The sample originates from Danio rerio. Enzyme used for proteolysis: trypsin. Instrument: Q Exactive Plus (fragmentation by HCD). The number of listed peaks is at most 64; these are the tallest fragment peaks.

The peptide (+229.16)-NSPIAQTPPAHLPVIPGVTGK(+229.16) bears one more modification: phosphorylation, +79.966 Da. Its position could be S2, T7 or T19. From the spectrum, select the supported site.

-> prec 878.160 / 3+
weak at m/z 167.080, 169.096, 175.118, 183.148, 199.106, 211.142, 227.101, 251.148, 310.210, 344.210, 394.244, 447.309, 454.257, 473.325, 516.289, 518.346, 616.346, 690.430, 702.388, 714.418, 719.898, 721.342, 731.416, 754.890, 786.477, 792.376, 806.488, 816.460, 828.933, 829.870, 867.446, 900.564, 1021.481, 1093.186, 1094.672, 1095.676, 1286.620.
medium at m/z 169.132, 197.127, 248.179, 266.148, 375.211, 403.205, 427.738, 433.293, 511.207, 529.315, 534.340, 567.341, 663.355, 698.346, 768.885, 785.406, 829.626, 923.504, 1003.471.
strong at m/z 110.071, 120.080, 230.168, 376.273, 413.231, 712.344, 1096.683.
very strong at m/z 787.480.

The peptide is (+229.16)-NS(+79.97)PIAQTPPAHLPVIPGVTGK(+229.16); the site is S2. The fragment evidence, b2+ at 511.207, b4+ at 721.342 and b5+ at 792.376, agrees with S2 but not with T7. The modification must be on S2, not on T19, to fit b11++ at 712.344, y6+ at 787.480 and y9+ at 1096.683.

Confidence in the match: confident, 99%
Ion assignments:
H immonium	110.071
internal-PA	169.096
internal-PV-CO	169.132
internal-PI-CO	183.148
internal-PV	197.127
internal-TP	199.106
internal-PI	211.142
cleaved tag	230.168
internal-HL	251.148
internal-PPA	266.148
internal-LPV	310.210
b1+	344.210
y1+	376.273
y6++	394.244
internal-PPAH	403.205
b2-H3PO4+	413.231
y2+	433.293
b2+	511.207
internal-PPAHL	516.289
y3+	534.340
b11-H3PO4++	663.355
y5+	690.430
b11++	712.344
b12-H3PO4++	719.898
b4+	721.342
b12++	768.885
y6+	787.480
b5+	792.376
y14++	806.488
y7+	900.564
b7-H2O+	1003.471
b7+	1021.481
y9+	1096.683
b10+	1286.620